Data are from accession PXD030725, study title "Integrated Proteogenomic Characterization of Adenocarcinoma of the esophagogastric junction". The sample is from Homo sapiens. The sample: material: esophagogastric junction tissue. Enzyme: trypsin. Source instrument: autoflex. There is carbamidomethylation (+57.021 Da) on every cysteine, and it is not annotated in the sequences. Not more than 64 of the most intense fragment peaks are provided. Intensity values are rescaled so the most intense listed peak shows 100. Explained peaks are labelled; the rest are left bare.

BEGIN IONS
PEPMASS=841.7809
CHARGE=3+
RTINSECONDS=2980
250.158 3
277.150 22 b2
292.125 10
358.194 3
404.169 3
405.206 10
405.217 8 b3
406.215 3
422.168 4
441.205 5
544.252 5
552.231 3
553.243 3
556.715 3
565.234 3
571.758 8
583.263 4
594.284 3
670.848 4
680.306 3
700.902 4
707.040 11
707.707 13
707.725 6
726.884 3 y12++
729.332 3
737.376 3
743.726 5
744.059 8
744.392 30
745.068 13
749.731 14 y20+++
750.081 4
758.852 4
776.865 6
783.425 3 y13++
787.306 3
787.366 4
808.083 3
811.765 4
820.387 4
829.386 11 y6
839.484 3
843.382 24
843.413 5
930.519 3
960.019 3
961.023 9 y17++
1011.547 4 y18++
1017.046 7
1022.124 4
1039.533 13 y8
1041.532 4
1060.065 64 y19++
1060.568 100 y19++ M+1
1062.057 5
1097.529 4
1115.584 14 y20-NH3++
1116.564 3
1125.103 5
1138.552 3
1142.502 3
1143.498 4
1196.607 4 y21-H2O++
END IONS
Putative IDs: {"LYQPTGGQLLLDGKPLPQYEHR": 0.90}
PTMs: none | Chemical formula: C115H179N31O33 | Calculated monoisotopic mass: 2522.3282 Da | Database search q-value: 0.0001 | Source protein: Antigen peptide transporter 1 (TAP1, Q03518) | Location: 554-575 | Neutral mass: 2522.321 Da | Order not fixed by the main ion series: L1-Y2, G6-L9, L11-K14, P15-L16, P17-R22